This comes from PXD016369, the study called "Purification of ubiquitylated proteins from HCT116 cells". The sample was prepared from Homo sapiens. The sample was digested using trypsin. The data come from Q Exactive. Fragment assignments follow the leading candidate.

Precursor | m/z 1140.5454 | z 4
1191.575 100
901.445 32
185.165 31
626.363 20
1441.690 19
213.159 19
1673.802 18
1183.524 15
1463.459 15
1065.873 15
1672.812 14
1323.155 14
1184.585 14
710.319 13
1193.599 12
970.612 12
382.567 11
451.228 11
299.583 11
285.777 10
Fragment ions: y7 (901.445), y7^2+ (451.228), y14 (1672.812), y20^2+ (1191.575), b2 (213.159), a2 (185.165), PPNYHT internal (710.319), y14 13C (1673.802)
Shortlist: {"VIESGPDQLNDNEYTK(gg)FIPPNYHTPPYLTAEPEVTYHR": "about even"}
Measured neutral mass: 4558.152 Da